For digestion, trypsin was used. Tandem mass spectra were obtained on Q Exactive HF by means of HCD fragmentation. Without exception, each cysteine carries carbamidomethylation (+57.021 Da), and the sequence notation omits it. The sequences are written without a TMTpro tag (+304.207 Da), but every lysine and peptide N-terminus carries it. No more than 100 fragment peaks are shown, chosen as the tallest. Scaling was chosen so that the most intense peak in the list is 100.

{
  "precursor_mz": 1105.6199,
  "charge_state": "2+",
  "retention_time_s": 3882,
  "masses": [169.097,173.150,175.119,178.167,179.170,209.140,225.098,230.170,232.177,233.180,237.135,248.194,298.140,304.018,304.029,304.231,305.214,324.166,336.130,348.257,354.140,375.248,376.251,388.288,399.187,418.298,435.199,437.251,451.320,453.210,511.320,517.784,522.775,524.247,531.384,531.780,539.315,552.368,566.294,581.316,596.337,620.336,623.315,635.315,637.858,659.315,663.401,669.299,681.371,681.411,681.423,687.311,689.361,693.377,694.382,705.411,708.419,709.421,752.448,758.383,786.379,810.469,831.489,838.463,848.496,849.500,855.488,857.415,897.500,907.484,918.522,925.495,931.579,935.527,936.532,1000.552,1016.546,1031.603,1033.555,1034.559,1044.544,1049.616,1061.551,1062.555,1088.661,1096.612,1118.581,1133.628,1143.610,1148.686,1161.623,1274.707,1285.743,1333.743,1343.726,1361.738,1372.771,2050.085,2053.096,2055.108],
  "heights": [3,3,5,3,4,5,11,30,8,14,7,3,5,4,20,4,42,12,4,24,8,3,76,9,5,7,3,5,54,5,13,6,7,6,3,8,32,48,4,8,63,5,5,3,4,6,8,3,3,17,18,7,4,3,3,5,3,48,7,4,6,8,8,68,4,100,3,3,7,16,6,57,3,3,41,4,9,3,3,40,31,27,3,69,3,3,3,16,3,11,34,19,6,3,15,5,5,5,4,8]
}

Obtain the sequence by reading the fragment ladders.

Precursor record: m/z 1105.6199 | charge 2+ | neutral mass 2209.225 Da.

Beginning at water plus a proton (19.018), read the y ions from the C-terminus:
y1 451.320: +432.302 = K(+304.21)
y2 552.368: +101.048 = T
y3 681.411: +129.043 = E
y4 752.448: +71.037 = A
y5 849.500: +97.052 = P
y6 936.532: +87.032 = S
y7 1049.616: +113.084 = L/I
y8 1148.686: +99.070 = V
y9 1285.743: +137.057 = H
y10 1372.771: +87.028 = S
The gap from the last y ion to the whole peptide (MH+) is 837.46, which corresponds to an open gap

b series, read from the N-terminus, beginning at a proton (1.007):
b1 376.251: +375.244 = A with the terminal +304.21
b2 539.315: +163.064 = Y
b3 596.337: +57.022 = G
b4 709.421: +113.084 = L/I
b5 838.463: +129.042 = E
b6 925.495: +87.032 = S
b7 1062.555: +137.060 = H
b8 1161.623: +99.068 = V
b9 1274.707: +113.084 = L/I
b10 1361.738: +87.031 = S

It matches AYGIESHVLSPAETK, which is 2209.224 Da by calculation. The ladders do not distinguish L from I.

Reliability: firm
Fragment assignments:
ion	m/z
y5	849.500
b1	376.251
b7	1062.555
b5	838.463
b3	596.337
b6	925.495
y1	451.320
y2	552.368
b4	709.421
tag ion	305.214
y6	936.532
a7	1034.559
b8	1161.623
b2	539.315
b7-H2O	1044.544
y7	1049.616
a1	348.257
b9	1274.707
a4	681.423
y3	681.411
a8	1133.628
b6-H2O	907.484
b10-H2O	1343.726
a2	511.320
internal-SHV	324.166
internal-SH	225.098
y8	1148.686
internal-ESH	354.140
b8 2+	581.316
a5	810.469
y5-H2O	831.489
y3-H2O	663.401
b7 2+	531.780
a6	897.500
b7-H2O 2+	522.775
y4	752.448
internal-HV	237.135
y9	1285.743
y6-H2O	918.522
internal-PAE	298.140
internal-SHVL	437.251
b10	1361.738
internal-HV-CO	209.140
y10	1372.771
internal-PAET	399.187
internal-ESHV	453.210
internal-ESH-H2O	336.130
b9 2+	637.858
y7-H2O	1031.603
internal-PA	169.097
b8-H2O	1143.610
p-H2O 2+	1096.612
b10 2+	681.371
a10	1333.743